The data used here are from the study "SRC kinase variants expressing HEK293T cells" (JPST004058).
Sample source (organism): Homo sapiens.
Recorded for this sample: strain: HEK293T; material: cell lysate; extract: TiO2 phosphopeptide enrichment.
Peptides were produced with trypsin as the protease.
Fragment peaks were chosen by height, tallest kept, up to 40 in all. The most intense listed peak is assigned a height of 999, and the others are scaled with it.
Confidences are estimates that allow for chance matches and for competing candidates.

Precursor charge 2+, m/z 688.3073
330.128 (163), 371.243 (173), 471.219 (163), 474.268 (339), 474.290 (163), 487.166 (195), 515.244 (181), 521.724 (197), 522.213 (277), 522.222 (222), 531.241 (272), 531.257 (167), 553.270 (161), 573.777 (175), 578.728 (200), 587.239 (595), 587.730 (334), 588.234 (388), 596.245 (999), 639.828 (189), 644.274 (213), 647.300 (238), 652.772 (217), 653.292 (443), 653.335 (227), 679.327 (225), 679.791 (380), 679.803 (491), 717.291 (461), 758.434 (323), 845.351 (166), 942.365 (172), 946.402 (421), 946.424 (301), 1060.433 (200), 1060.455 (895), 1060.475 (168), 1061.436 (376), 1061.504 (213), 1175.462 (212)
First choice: ALMNTQY[Phospho]GLER [high]
Error: -0.2 ppm; Matched intensity: 51%; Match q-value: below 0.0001; Protein: Protein diaphanous homolog 3 (DIAPH3, Q9NSV4); Taxon: Homo sapiens
Marked peaks: y4 (474.268), y8-H2O++ (521.724), y8-NH3++ (522.213), y8-H2O++ 13C (522.222), b5 (531.257), y9-H2O++ (587.239), y9-NH3++ (587.730), y9-NH3++ 13C (588.234), y9++ (596.245), y10-NH3++ (644.274), precursor-NH3++ (679.791), y5 (717.291), y6 (845.351), y7 (946.402), y8 (1060.455)